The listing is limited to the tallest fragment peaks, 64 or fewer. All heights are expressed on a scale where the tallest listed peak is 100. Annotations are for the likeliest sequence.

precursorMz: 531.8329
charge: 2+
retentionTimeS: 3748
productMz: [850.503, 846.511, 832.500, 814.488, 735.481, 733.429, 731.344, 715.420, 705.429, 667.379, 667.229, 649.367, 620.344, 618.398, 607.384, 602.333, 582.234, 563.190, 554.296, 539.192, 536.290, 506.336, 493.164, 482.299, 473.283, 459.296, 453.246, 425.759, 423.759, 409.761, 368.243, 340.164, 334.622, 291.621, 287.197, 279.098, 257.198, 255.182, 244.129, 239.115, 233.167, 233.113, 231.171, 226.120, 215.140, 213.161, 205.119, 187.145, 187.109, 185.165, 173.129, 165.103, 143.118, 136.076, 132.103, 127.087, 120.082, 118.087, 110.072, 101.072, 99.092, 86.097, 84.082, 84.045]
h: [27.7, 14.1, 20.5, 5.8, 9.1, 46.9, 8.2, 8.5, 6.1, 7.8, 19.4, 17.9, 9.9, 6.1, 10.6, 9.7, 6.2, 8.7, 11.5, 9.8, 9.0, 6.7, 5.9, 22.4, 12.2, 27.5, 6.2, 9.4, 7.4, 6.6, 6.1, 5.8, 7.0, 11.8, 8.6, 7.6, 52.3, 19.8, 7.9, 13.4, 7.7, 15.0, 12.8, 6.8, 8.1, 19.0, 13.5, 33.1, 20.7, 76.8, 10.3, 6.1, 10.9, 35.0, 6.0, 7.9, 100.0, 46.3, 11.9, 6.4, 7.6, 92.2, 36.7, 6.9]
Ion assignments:
m/z 118.087: y1 +V
m/z 231.171: y2 +L
m/z 506.336: y4 +KF
m/z 607.384: y5 +T
m/z 735.481: y6 +K
m/z 368.243: y6(2+)
m/z 850.503: y7 +D
m/z 425.759: y7(2+)
m/z 482.299: y8(2+) +L
m/z 213.161: b2 +VL
m/z 832.500: b7
m/z 814.488: b7-H2O
m/z 185.165: a2
m/z 244.129: internal DK
m/z 84.082: imm K-NH3
m/z 86.097: imm L/I
m/z 120.082: imm F
Candidate: VLDKTKFLV
Match probability: 99%
Formula: C51H87N11O13
Error: +2.6 ppm
Bonds covered: 7 of 8
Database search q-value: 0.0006
Measured neutral mass: 1061.651 Da
Order taken from the database: K6-F7

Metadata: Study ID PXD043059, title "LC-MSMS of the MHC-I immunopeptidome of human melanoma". This sample is of Homo sapiens origin. Conditions of this sample: extract: MHC class I immunoprecipitated peptides. No digest: the peptides were measured without adding a protease. Run on orbitrap.